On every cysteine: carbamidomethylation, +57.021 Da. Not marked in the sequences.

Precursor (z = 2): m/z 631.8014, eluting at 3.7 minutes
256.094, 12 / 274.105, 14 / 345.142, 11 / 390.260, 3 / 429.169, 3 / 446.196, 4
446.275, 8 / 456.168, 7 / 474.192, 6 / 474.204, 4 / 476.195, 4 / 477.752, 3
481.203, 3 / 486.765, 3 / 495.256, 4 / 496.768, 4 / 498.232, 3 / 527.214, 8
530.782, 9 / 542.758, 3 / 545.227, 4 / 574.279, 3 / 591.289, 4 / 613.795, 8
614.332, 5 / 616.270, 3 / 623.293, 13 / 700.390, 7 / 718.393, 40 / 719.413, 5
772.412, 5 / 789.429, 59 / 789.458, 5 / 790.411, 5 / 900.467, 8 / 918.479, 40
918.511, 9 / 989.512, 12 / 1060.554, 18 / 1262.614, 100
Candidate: DSAAEASGGAGNKK
P(correct): 0.99
Precursor mass error: -1.3 ppm
Bonds covered: 6 of 13
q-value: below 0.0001
Peak identities: b3-H2O+ 256.094, b3+ 274.105, b4+ 345.142, a5+ 446.196, y4+ 446.275, b5-H2O+ 456.168, b5+ 474.192, y11++ 495.256, b6-H2O+ 527.214, y12++ 530.782, b6+ 545.227, y7-NH3+ 614.332, precursor-NH3++ 623.293, y8-H2O+ 700.390, y8+ 718.393, y9-NH3+ 772.412, y9+ 789.429, y10-H2O+ 900.467, y10+ 918.479, y11+ 989.512, y12+ 1060.554, precursor+ 1262.614

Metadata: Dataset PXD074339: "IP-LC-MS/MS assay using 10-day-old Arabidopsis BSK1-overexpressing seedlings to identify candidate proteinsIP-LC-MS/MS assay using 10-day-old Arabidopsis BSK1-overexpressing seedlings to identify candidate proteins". Organism of origin: Arabidopsis thaliana. Conditions of this sample: material: seedlings; time: 10 days; extract: anti-GFP immunoprecipitation. Protease for the digest: trypsin. Instrument = timsTOF Pro; fragmentation = CID.